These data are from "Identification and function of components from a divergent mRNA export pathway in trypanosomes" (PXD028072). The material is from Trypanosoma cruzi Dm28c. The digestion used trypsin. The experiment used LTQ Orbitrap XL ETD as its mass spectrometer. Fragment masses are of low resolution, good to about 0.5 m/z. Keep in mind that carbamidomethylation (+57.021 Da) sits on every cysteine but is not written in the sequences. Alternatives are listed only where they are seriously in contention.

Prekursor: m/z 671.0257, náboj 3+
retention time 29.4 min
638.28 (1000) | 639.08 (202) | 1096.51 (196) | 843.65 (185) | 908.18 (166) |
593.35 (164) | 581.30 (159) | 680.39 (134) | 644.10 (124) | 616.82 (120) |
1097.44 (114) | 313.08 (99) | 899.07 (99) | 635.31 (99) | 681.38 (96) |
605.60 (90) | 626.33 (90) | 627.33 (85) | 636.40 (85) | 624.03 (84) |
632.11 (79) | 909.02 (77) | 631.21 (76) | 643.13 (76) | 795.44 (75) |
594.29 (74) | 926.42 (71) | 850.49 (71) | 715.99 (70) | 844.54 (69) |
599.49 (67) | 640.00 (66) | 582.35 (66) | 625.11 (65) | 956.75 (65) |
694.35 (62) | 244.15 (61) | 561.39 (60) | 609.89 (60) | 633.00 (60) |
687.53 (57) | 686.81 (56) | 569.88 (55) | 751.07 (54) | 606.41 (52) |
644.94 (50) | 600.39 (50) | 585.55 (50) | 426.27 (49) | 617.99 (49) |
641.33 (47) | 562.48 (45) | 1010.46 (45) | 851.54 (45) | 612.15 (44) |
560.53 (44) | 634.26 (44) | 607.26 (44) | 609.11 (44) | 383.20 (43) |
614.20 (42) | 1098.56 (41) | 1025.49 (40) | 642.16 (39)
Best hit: VPEGQKPHCQGIVVVHAR - confident, 99%
Modified residues: only the fixed ones
Mass error: -1.4 ppm
Explained intensity: 38%
Source protein: RNA helicase (TCDM_04204, V5B1V6)
Residues: 102-119
Precursor neutral mass: 2010.055 Da
What each peak is: [(638.28, "y11(2+) or y17(3+)"), (843.65, "y15(2+)"), (908.18, "y16(2+)"), (581.30, "y5 or b10(2+)"), (680.39, "y6"), (899.07, "y16-H2O(2+)"), (605.60, "y16(3+)"), (850.49, "y8"), (715.99, "b13(2+)"), (609.89, "b11(2+)"), (686.81, "y12(2+)"), (569.88, "y10(2+)"), (751.07, "y13(2+)"), (851.54, "y8 isotope")]